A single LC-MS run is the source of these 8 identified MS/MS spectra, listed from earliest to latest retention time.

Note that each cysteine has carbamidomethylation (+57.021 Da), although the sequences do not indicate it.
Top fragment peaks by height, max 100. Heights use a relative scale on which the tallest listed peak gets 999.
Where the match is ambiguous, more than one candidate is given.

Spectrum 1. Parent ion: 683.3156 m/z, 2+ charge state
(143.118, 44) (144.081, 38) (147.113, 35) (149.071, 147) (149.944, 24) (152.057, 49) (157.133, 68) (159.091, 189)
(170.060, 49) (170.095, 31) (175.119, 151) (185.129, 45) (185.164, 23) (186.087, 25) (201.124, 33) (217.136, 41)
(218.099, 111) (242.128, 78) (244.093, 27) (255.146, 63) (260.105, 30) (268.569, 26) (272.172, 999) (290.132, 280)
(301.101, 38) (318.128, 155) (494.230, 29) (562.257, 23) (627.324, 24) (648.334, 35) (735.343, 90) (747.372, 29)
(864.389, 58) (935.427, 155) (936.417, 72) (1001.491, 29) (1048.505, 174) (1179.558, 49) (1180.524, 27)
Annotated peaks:
  175.119 y1 +R
  272.172 y2 +P
  735.343 y6
  864.389 y7 +E
  935.427 y8 +A
  1048.505 y9 +I
  1179.558 y10 +M
  318.128 b2 +WM
  255.146 y2-NH3
  290.132 a2
  157.133 int IA-CO
  185.129 int IA
  244.093 int QD
  159.091 imm. W
Top candidate: WMIAEGYQDPR
Posterior probability: 99%
Mods: none
Formula: C61H88N16O18S
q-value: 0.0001

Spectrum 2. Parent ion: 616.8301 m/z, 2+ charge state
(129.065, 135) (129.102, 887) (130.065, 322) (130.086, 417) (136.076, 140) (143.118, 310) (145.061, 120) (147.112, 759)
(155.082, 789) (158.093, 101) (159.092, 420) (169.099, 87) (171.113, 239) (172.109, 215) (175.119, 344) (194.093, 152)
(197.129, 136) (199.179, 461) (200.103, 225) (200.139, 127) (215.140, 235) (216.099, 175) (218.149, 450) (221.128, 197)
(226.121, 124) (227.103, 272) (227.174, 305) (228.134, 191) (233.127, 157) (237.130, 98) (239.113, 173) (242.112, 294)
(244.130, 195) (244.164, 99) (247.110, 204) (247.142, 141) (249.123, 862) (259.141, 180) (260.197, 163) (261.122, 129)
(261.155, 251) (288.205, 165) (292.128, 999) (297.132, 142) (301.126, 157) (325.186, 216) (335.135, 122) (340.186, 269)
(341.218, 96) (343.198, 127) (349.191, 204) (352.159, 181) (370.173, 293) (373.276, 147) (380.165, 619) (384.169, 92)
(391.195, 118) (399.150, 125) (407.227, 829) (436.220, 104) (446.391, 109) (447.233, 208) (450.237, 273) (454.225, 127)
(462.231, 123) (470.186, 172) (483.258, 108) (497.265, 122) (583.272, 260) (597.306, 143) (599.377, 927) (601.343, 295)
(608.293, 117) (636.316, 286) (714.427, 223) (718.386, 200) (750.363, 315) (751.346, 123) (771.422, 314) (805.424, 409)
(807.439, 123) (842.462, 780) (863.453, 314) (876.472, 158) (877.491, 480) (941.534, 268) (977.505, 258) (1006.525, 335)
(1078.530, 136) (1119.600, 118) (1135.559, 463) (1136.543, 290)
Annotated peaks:
  147.112 y1 +K
  260.197 y2 +L
  373.276 y3 +I
  599.377 y5 +PE
  771.422 y7 +GD
  842.462 y8 +A
  941.534 y9 +V
  145.061 b2 +SG
  292.128 b3 +F
  391.195 b4 +V
  462.231 b5 +A
  129.102 y1-H2O
  130.086 y1-NH3
  349.191 y6-NH3(2+)
  228.134 int VAG
  340.186 int PEI
  399.150 int GDPE
Top candidate: SGFVAGDPEILK
Posterior probability: 99%
Mods: none
Formula: C56H89N13O18
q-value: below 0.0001
Further peaks fit a co-eluting peptide: ILEYLAVQQR/2 at m/z 616.85, with y1 175.119, b2 227.174, y5 601.343, y6 714.427, y7 877.491, y8 1006.525

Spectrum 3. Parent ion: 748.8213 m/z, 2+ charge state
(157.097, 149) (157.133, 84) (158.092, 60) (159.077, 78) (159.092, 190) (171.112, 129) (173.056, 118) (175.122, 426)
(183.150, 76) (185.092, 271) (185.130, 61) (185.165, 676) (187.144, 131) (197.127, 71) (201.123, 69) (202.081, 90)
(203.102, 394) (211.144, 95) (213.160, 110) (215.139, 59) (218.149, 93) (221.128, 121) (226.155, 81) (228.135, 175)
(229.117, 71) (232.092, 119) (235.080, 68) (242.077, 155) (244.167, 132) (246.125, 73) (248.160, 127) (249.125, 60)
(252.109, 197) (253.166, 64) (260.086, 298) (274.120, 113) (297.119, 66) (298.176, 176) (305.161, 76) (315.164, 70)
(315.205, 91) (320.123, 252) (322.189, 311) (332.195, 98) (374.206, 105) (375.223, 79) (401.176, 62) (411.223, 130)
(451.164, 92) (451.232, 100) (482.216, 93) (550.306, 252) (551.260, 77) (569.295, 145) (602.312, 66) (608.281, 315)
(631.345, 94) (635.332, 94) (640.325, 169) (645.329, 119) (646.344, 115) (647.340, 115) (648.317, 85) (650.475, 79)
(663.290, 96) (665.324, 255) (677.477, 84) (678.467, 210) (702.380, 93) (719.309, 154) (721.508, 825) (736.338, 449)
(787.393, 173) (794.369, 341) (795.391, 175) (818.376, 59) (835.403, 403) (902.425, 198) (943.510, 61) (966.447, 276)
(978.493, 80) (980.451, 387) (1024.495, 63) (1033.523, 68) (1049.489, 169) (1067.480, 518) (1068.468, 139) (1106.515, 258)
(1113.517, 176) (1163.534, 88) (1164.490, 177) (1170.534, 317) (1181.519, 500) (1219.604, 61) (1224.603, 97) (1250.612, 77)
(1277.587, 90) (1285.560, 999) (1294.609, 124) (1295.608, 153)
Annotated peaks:
  248.160 y2 +TK
  411.223 y3 +Y
  569.295 y5 +GT
  640.325 y6 +A
  787.393 y7 +F
  902.425 y8 +D
  1049.489 y9 +F
  1106.515 y10 +G
  173.056 b2 +DG
  260.086 b3 +S
  242.077 b3-H2O
  232.092 a3
Top candidate: DGSMGFDFAGTYTK
Posterior probability: 90%
Mods: none
Formula: C66H93N15O23S
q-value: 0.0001
Further peaks fit a co-eluting peptide: TTINSWEDVEFR/2 at m/z 748.85, with b2 203.102, y2 322.189, y3 451.232, y5 665.324, y6 794.369, y7 980.451, y8 1067.480, y9 1181.519, y10 1294.609

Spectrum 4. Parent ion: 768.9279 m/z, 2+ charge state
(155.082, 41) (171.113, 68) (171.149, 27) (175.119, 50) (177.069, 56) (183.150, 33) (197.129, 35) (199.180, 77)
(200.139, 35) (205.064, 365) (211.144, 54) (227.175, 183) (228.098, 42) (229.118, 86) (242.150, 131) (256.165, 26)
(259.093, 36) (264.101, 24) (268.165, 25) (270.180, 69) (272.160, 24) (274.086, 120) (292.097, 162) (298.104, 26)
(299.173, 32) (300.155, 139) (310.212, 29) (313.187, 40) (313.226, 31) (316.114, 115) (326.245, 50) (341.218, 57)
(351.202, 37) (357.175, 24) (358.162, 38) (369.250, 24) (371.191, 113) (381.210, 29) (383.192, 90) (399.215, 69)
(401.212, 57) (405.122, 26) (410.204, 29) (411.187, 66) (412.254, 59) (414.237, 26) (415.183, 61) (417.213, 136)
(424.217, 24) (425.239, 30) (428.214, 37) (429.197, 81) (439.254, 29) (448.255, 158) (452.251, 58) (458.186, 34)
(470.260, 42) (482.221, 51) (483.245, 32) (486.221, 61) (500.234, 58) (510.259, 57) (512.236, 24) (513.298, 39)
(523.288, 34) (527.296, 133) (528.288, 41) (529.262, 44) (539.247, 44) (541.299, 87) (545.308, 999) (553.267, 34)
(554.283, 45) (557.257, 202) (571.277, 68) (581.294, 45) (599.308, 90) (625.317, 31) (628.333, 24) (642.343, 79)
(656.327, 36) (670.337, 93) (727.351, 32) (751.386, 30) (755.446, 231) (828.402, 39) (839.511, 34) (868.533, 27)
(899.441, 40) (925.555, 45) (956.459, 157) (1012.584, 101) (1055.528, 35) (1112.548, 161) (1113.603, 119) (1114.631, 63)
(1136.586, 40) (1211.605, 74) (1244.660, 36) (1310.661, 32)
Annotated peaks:
  175.119 y1 +R
  670.337 y6
  727.351 y7 +G
  828.402 y8 +T
  899.441 y9 +A
  956.459 y10 +G
  1055.528 y11 +V
  1112.548 y12 +G
  1211.605 y13 +V
  227.175 b2 +IL
  326.245 b3 +V
  199.180 a2
Top candidate: ILVVGVGATGGYFGAR
Posterior probability: 90%
Mods: none
Formula: C71H113N19O19
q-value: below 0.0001
Further peaks fit a co-eluting peptide: M(ox)GSMTSGLPLPPGFK/2 at m/z 768.38, with b2 205.064, b3 292.097, y3 351.202, y4 448.255, y5 545.308, y7 755.446, y8 868.533, y9 925.555, y10 1012.584

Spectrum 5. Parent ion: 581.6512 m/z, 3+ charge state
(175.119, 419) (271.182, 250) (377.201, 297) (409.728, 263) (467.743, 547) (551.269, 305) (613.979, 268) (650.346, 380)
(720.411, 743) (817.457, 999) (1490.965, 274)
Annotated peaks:
  175.119 y1 +R
  720.411 y6
  817.457 y7 +P
  551.269 b5
  650.346 b6 +V
Top candidate: GWHGIVLYPGEFVIR
Posterior probability: 90%
Mods: none
Formula: C85H123N21O19
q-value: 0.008

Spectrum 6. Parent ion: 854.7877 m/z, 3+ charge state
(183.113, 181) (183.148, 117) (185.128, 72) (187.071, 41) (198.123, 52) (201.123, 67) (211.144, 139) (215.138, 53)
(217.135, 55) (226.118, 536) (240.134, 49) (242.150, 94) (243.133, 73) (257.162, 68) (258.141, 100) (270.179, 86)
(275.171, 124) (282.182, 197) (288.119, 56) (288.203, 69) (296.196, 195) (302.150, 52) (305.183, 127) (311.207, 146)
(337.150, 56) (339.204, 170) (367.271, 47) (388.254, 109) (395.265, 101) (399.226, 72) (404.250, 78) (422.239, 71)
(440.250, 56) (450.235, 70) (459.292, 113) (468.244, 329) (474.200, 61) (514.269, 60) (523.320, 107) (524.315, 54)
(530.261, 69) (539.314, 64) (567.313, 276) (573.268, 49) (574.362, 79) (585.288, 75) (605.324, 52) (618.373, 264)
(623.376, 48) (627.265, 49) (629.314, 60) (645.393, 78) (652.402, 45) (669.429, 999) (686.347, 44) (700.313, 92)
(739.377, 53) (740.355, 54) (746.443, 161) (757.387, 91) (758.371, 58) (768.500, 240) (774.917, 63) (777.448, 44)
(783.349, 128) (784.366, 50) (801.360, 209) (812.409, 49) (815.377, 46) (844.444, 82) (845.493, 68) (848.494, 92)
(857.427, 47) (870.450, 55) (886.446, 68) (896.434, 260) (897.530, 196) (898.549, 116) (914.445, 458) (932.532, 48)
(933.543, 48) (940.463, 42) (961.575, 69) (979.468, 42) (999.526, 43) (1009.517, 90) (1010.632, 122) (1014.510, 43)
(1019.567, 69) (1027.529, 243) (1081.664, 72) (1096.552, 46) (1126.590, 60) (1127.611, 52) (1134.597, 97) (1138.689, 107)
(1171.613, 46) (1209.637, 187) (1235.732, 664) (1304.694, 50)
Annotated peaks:
  305.183 y3 +SAK
  404.250 y4 +V
  574.362 y6 +GI
  645.393 y7 +A
  746.443 y8 +T
  845.493 y9 +V
  932.532 y10 +S
  1019.567 y11 +S
  1134.597 y12 +D
  1304.694 y14 +GL
  774.917 y16(2+) +PF
  288.119 b3 +TGE
  474.200 b4 +W
  573.268 b5 +V
  686.347 b6 +L
  757.387 b7 +A
  1014.510 b10 +IGS
  201.123 y2-NH3
  739.377 b7-H2O
  933.543 y10 iso1
Top candidate: TGEWVLAIGSPFGLDSSVTAGIVSAK
Posterior probability: 90%
Mods: none
Formula: C116H184N28O37
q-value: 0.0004
Further peaks fit a co-eluting peptide: LGVEGEDTLLVTVPGALEVPLALQK/3 at m/z 854.49, with b3 270.179, y2 275.171, y3 388.254, b4 399.226, y4 459.292, b6 585.288, y6 669.429, b7 700.313, y7 768.500, b8 801.360, b9 914.445, b10 1027.529, y10 1081.664, y11 1138.689, y12 1235.732

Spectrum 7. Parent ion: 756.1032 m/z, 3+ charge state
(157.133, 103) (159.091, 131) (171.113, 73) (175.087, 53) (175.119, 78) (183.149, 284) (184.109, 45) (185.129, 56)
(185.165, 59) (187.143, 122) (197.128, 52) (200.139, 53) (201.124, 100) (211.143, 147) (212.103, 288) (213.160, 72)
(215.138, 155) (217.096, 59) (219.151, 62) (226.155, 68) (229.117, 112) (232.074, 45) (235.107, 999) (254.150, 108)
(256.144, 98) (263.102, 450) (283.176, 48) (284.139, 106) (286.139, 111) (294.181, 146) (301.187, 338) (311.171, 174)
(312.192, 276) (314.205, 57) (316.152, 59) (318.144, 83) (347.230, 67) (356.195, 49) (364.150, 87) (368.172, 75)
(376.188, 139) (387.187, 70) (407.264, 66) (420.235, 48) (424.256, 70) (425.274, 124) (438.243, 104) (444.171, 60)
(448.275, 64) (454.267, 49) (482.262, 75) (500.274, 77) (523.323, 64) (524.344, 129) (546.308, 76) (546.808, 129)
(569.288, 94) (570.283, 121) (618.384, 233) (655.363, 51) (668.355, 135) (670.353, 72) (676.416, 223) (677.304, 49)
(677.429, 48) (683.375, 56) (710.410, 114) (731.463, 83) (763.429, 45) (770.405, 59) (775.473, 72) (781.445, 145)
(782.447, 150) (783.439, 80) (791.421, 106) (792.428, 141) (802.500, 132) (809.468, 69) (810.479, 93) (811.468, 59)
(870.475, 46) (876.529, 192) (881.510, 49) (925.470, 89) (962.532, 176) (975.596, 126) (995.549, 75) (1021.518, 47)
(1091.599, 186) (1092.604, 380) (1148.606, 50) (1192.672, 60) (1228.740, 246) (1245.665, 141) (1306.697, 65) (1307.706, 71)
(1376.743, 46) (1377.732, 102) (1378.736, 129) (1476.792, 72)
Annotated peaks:
  175.119 y1 +R
  676.416 y6
  775.473 y7 +V
  876.529 y8 +T
  975.596 y9 +V
  1228.740 y12 +PGV
  185.129 b2 +AL
  570.283 b5 +EQQ
  683.375 b6 +I
  925.470 b8 +NQ
  1021.518 b9-NH3
  157.133 a2
Top candidate: ALEQQINQLPGVVTVGLFALR
Posterior probability: 90%
Mods: none
Formula: C103H172N28O29
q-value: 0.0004
Further peaks fit a co-eluting peptide: IDFVSDIACPWCAIGLTSLK/3 at m/z 756.05, with b2 229.117, y3 347.230, b3 376.188, y4 448.275, y6 618.384, y7 731.463, y8 802.500, y9 962.532, y10 1148.606, y11 1245.665

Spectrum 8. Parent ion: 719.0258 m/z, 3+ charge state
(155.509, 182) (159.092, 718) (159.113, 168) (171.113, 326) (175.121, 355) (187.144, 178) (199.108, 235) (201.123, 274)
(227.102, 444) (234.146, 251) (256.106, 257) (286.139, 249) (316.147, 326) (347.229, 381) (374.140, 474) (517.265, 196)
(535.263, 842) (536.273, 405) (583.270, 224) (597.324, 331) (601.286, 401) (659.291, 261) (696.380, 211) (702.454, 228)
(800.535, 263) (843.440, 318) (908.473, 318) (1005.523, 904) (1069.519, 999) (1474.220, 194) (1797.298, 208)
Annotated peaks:
  234.146 y2 +SK
  347.229 y3 +L
  597.324 y5 +SY
  696.380 y6 +V
  843.440 y7 +M(ox)
  1069.519 y9 +PE
  535.263 y9(2+)
  286.139 b3 +GDL
  601.286 b6 +SDL
  908.473 y8-CH4SO
  1005.523 y9-CH4SO
  583.270 b6-H2O
  199.108 int PE-CO
  201.123 int LS
  227.102 int PE
  374.140 int PEM(ox)
  159.092 imm. W
Top candidate: GDLSDLIWSVPEM(ox)VSYLSK
Posterior probability: 90%
Mods: oxidation on M13
Formula: C97H151N21O32S
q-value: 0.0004

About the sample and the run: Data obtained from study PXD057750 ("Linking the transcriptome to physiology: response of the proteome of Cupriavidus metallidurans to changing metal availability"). The material is from Cupriavidus metallidurans CH34. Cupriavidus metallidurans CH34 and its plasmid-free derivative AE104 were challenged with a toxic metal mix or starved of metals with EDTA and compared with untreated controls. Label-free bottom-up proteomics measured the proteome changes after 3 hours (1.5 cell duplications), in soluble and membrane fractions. The protease here was trypsin. Fragment spectra were generated by HCD and measured on Orbitrap Exploris 480.